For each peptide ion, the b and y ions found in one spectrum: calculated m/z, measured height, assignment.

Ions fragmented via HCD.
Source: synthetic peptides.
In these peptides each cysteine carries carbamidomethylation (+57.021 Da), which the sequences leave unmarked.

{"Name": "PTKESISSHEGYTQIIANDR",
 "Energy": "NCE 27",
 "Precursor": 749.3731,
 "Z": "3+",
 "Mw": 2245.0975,
 "m_z": [175.12, 199.11, 475.23, 548.77, 577.28, 588.31, 656.36, 658.81, 701.39, 709.33, 773.36, 795.88, 829.45, 829.90, 830.43, 852.42, 895.94, 930.50, 960.46, 1024.51, 1075.03, 1093.56, 1150.59],
 "relInt": [35, 54, 58, 30, 43, 100, 58, 27, 61, 36, 81, 39, 35, 44, 57, 34, 63, 52, 84, 57, 48, 26, 62],
 "ann": ["y1", "b2", "y4", "b10 2+", "b11 2+", "y5", "b6", "b12 2+", "y6", "b13 2+", "b14 2+", "y14 2+", "y7", "b15 2+", "b8", "y15 2+", "y16 2+", "y8", "y17 2+", "y18 2+", "y19 2+", "y9", "y10"]}

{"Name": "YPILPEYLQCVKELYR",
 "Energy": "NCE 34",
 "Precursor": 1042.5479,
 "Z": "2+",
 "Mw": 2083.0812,
 "m_z": [175.12, 261.12, 338.18, 374.21, 451.27, 487.29, 548.28, 580.31, 686.36, 708.40, 713.39, 750.88, 799.41, 807.47, 855.95, 876.45, 961.02, 967.50, 1095.56, 1208.65, 1371.71, 1500.75, 1597.80, 1710.89, 1823.97],
 "relInt": [5, 45, 3, 39, 8, 24, 1, 6, 5, 6, 1, 3, 33, 4, 11, 2, 2, 10, 14, 13, 11, 7, 100, 12, 5],
 "ann": ["y1", "b2", "y2", "b3", "y3", "b4", "y8 2+", "y4", "y10 2+", "y5", "b6", "y11 2+", "y12 2+", "y6", "y13 2+", "b7", "y15 2+", "y7", "y8", "y9", "y10", "y11", "y12", "y13", "y14"]}

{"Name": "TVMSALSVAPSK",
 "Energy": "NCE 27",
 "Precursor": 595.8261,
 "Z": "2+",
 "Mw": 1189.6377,
 "m_z": [147.11, 201.12, 234.14, 331.20, 332.16, 402.23, 419.20, 430.25, 490.23, 495.77, 501.30, 588.34, 603.32, 701.42, 772.46, 859.49, 990.53],
 "relInt": [3, 53, 1, 21, 6, 13, 3, 1, 2, 11, 7, 24, 2, 21, 19, 46, 100],
 "ann": ["y1", "b2", "y2", "y3", "b3", "y4", "b4", "y9 2+", "b5", "y10 2+", "y5", "y6", "b6", "y7", "y8", "y9", "y10"]}